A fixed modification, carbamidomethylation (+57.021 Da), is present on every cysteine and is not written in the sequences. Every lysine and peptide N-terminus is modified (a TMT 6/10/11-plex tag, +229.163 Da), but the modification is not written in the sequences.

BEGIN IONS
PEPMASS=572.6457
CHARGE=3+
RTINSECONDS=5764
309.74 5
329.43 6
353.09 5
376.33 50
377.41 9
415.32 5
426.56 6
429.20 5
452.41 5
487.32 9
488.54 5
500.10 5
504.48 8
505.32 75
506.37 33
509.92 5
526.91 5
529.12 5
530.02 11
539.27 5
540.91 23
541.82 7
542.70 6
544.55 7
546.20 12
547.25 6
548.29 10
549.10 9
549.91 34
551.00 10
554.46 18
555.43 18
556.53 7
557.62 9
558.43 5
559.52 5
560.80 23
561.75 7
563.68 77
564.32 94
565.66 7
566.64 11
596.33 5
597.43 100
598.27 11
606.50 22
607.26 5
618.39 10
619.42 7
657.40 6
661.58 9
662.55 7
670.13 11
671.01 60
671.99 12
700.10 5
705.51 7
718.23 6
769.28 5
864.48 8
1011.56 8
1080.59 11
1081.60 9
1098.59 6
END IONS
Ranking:
* EVQYDFSLEK - 0.99
Modified residues: only the fixed ones | Chemical formula: C73[13C]8H124N14[15N]2O24 | Calculated mass: 1714.9183 Da | Mass error: -1.8 ppm | Intensity explained: 45% | Bond coverage: 5 of 9 | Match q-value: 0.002 | Taxon: Homo sapiens | Measured neutral mass: 1714.915 Da | Residues whose order the peaks leave open: E1-D5
Ions assigned: 376.33 -> y1, 377.41 -> y1 isotope, 487.32 -> y2-H2O, 505.32 -> y2, 540.91 -> b7-H2O 2+, 549.91 -> b7 2+, 566.64 -> precursor-H2O 3+, 597.43 -> b8-H2O 2+, 606.50 -> b8 2+, 618.39 -> y3, 671.01 -> b9 2+, 705.51 -> y4, 864.48 -> b5, 1011.56 -> b6, 1080.59 -> b7-H2O, 1081.60 -> b7-H2O isotope, 1098.59 -> b7

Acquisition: Sampled organism(s): Homo sapiens. Experimental condition: material: GFP-trap pulldown from cultured cells; treatment: GFP-trap pull-down; method: TMT 10plex, high-pH fractionated, SPS-MS3, Proteome Discoverer result file. Digest: trypsin. Dissociation method: CID. Fragment m/z values are accurate only to about 0.5.